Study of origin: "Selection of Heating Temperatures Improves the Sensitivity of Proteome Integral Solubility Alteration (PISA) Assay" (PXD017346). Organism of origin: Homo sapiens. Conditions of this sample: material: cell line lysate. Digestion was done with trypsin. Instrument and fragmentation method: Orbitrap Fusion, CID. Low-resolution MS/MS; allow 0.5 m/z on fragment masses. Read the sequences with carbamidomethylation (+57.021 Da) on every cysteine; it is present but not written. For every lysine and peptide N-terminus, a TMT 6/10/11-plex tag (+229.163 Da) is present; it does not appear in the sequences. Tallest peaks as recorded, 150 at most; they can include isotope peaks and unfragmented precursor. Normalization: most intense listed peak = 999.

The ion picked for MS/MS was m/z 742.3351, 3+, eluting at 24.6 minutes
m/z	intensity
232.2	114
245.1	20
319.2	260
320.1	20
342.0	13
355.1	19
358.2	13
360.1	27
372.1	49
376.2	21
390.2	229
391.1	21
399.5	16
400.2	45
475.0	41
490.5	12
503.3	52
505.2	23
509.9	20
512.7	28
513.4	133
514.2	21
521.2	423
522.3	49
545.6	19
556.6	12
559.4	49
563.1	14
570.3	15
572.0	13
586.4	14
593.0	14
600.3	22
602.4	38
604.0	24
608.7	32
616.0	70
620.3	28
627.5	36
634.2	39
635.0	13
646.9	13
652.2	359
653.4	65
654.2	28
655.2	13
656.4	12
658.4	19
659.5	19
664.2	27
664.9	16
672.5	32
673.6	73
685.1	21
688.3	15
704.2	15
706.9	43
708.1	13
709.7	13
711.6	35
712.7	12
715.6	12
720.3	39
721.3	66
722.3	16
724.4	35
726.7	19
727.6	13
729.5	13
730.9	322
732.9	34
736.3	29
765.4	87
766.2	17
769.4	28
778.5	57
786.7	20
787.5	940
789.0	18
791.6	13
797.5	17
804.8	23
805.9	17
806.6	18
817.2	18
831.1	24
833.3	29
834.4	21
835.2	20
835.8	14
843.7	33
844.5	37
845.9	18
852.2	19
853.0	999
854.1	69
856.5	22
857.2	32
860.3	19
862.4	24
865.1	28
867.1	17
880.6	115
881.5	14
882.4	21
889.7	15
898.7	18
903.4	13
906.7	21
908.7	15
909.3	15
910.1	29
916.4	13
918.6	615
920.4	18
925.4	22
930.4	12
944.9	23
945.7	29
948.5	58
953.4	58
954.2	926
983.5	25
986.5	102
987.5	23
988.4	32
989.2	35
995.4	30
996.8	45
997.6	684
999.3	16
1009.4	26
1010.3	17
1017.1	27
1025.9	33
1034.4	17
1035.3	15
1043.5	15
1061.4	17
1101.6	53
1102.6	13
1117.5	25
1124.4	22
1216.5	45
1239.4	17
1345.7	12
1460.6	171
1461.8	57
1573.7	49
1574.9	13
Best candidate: GIINDDEDDEDLMMASGR 99%
Modified residues: only the fixed ones
Formula: C86[13C]4H146N23[15N]O37S2
Calculated mass: 2223.9827 Da
Matched intensity: 73%
Cleavages seen: 14 of 17
Source protein: WD repeat and HMG-box DNA-binding protein 1 (WDHD1, O75717)
Position in protein: 352-369
Observed mass: 2223.983 Da
Residues the ladder does not order: G1-I2, D5-E7
Fragment matches: y2 (232.2) | y3 (319.2) | y4 (390.2) | y4 M+1 (391.1) | b2 (400.2) | y5-H2O (503.3) | b3 (513.4) | b3 M+1 (514.2) | y5 (521.2) | y5 M+1 (522.3) | y11++ (620.3) | b4 (627.5) | y6 (652.2) | y6 M+1 (653.4) | b5-H2O (724.4) | b11++ (730.9) | y7 (765.4) | y7 M+1 (766.2) | b12++ (787.5) | b13++ (853.0) | y8-H2O (862.4) | y8 (880.6) | y8 M+1 (881.5) | b14++ (918.6) | b15++ (954.2) | b7 (986.5) | b7 M+1 (987.5) | b16++ (997.6) | y9 (1009.4) | y9 M+1 (1010.3) | b17++ (1025.9) | b8 (1101.6) | b8 M+1 (1102.6) | y10 (1124.4) | b9 (1216.5) | b11 (1460.6) | b11 M+1 (1461.8) | b12 (1573.7)